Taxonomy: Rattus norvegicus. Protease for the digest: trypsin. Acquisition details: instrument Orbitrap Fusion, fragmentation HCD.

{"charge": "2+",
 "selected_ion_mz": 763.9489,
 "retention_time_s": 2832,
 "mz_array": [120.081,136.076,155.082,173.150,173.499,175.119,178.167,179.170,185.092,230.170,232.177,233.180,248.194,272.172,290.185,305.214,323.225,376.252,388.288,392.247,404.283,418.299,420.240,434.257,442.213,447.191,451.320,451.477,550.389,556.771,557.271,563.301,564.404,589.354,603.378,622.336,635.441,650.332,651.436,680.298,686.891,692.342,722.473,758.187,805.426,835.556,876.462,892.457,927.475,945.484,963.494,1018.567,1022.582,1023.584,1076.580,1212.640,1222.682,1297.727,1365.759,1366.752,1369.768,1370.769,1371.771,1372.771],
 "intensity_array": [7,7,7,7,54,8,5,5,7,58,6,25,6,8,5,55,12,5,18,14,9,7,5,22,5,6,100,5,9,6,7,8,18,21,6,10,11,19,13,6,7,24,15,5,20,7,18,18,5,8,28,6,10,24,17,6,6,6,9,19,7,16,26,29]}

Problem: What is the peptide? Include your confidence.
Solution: [+304.2071]-EEELASLK[+304.2071]
ID confidence: 99%

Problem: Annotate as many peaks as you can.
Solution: {"451.320": "y1", "305.214": "intact tag", "963.494": "b6", "692.342": "b3", "434.257": "b1", "805.426": "b4", "564.404": "y2", "876.462": "b5", "1076.580": "b7", "722.473": "y4", "651.436": "y3", "945.484": "b6-H2O", "563.301": "b2", "835.556": "y5"}

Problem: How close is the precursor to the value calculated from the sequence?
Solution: By calculation the m/z is 763.9497, which means an error of -1.1 ppm.

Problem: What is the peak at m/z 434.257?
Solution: It is b1 at m/z 434.257: the first residue (E), charge 1+.